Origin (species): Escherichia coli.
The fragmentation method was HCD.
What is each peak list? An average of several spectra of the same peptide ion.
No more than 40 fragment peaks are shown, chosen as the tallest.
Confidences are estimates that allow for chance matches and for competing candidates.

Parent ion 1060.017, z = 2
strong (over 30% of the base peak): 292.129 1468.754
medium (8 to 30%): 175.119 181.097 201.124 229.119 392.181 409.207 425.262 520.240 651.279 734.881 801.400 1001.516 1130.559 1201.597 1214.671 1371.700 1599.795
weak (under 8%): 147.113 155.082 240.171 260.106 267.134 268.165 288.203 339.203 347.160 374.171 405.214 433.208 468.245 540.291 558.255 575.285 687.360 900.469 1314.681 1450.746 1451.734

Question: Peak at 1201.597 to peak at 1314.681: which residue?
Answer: For a gap of 113.084, the match is leucine or isoleucine (L/I), with residue mass 113.084.

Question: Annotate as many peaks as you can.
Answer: 175.119 y_1 +R; 288.203 y_2 +I; 425.262 y_3 +H; 540.291 y_4 +D; 687.360 y_5 +F; 801.400 y_6 +N; 900.469 y_7 +V; 1001.516 y_8 +T; 1130.559 y_9 +E; 1201.597 y_10 +A; 1314.681 y_11 +I; 1371.700 y_12 +G; 1468.754 y_13 +P; 734.881 y_13(2+); 1599.795 y_14 +M; 229.119 b_2 +DI; 392.181 b_3 +Y; 520.240 b_4 +Q; 651.279 b_5 +M; 1450.746 y_13-18; 1451.734 y_13-17; 374.171 b_3-18; 201.124 a_2; 155.082 int PG; 260.106 int QM; 268.165 int PGI; 292.129 int YQ; 339.203 int PGIA; 405.214 int IYQ; 468.245 int PGIAE

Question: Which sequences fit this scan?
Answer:
#1 DIYQMPGIAETVNFDHIR, 99%

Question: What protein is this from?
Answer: Glutathionyl-hydroquinone reductase YqjG (yqjG, P42620), residues 276 to 293.

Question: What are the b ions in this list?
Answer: b2, b3, b4 and b5.

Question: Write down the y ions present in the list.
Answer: y1, y2, y3, y4, y5, y6, y7, y8, y9, y10, y11, y12, y13 and y14.

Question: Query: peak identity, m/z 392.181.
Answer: You are looking at b_3 at m/z 392.181, which corresponds to the first 3 residues (DIY), charge 1+.